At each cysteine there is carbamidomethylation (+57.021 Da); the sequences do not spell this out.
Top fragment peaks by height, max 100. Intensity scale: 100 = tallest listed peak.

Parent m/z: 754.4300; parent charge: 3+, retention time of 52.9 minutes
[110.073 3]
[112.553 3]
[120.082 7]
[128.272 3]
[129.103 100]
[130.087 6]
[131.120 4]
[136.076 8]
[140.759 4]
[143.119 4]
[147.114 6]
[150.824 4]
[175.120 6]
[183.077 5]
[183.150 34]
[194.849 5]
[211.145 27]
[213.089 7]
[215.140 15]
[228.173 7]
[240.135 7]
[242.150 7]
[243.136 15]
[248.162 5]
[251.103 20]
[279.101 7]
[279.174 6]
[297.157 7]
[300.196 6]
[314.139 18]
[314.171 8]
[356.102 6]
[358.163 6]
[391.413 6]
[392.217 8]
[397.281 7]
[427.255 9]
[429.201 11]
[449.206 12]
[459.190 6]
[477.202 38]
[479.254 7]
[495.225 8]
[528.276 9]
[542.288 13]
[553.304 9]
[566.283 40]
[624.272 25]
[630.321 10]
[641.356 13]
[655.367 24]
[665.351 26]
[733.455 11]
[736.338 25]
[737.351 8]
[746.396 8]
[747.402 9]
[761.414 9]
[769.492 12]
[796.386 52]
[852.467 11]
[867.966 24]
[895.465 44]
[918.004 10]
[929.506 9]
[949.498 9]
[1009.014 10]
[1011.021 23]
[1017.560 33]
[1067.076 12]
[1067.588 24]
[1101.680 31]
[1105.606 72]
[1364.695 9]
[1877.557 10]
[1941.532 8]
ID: KVSLVLEKMQPLVMVSSGSTK
Confidence in the match: very high, 99%
Modified residues: none | Formula: C99H177N25O30S2 | Theoretical neutral mass: 2260.2535 Da | Precursor error: +6.5 ppm | Protein match: Cingulin (CGN, Q9P2M7) | Taxon: Homo sapiens | Measured neutral mass: 2260.268 Da | Order not shown by the fragments: K1-V2, S3-V5, L6-E7, M9-Q10, P11-L12, G18-S19
Labelled peaks:
- y1, 147.114
- y2, 248.162
- y4, 392.217
- y5, 479.254
- y6, 566.283
- y7, 665.351
- y8, 796.386
- y9, 895.465
- y11, 1105.606
- y11++, 553.304
- y13, 1364.695
- y16++, 867.966
- y19++, 1017.560
- b2, 228.173
- b7, 769.492
- b13++, 733.455
- y1-H2O, 129.103
- y1-NH3, 130.087
- b2-NH3, 211.145
- internal VSL, 300.196

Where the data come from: The sample was obtained from Homo sapiens. The peptides come from proteins digested with trypsin. The spectra were recorded with HCD fragmentation.